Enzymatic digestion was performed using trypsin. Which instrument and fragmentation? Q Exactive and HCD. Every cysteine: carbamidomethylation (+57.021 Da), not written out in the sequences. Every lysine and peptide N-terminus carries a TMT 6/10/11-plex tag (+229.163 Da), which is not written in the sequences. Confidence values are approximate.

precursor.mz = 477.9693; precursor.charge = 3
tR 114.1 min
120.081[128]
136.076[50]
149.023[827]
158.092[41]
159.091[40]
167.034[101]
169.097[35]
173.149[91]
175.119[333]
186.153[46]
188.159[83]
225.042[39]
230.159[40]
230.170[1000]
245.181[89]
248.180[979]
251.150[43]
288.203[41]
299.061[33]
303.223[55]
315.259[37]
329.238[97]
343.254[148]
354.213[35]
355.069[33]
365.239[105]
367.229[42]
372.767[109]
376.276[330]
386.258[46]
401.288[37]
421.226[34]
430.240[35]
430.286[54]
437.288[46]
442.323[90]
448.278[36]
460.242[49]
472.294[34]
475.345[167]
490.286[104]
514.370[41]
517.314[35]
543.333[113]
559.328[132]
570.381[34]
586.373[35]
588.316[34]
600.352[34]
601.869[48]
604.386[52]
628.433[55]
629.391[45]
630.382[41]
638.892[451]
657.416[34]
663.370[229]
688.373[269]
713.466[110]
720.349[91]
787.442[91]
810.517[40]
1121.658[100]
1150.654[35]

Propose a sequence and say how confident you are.
1. SIEEVIKR | 95%

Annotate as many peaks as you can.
{"158.092": "y1-NH3", "175.119": "y1", "230.170": "intact tag", "372.767": "y4++", "430.286": "b2", "437.288": "y5++", "472.294": "prec-NH3+++", "559.328": "b3", "628.433": "y3-NH3", "629.391": "b7++", "688.373": "b4", "787.442": "b5"}

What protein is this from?
Retinaldehyde dehydrogenase 3 (ALDH1A3, P47895), residues 424 to 431.

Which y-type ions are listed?
y1, y4 and y5.

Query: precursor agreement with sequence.
Expected m/z 477.9694; deviation -0.1 ppm.

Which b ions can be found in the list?
b2, b3, b4, b5 and b7.